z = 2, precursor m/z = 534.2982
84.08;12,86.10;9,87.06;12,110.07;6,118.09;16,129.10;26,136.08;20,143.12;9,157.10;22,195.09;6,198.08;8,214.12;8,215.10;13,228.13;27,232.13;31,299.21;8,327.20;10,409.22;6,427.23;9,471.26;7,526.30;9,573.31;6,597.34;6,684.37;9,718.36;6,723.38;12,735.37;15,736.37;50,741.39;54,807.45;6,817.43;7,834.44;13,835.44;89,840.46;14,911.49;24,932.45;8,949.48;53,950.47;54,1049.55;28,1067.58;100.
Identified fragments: 86.10 = imm. L/I, 110.07 = imm. H, 129.10 = a2, 157.10 = b2, 195.09 = internal GH, 228.13 = b3, 299.21 = a4, 327.20 = b4, 409.22 = y4-18, 427.23 = y4, 471.26 = b6, 526.30 = y5, 597.34 = y6, 684.37 = y7, 723.38 = y8-18, 741.39 = y8, 807.45 = a10, 817.43 = b10-18, 835.44 = b10, 840.46 = y9, 911.49 = y10, 1067.58 = prec
Sequence: GVAVGSAVGHTL (confident)
Chemical formula: C46H78N14O15
Precursor mass error: +4.4 ppm
Bond coverage: 8 of 11
Protein match: Coiled-coil-helix-coiled-coil-helix domain-containing protein 2 (CHCHD2, Q9Y6H1)
Protein positions: 65-76
Taxon: Homo sapiens
Residues whose order the peaks leave open: G1-V2, G9-H10, T11-L12

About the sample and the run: The sample was obtained from Homo sapiens. HLA-I complexes from SK-N-MC/HLA-A*02:01 cells were immunoprecipitated (bb7.2 then w6/32) and acid-eluted. Peptides were fractionated on monolithic C18 RP-HPLC into pools, then analysed label-free on an Orbitrap Fusion. The sample: run type: fraction series; strain: SK-N-MC expressing HLA-A*02:01; material: cells; health: Ewing sarcoma; treatment: untreated; extract: HLA class I peptides (bb7.2 immunoprecipitation); fraction: 6. Protease: none. Instrument for these spectra: Orbitrap Fusion.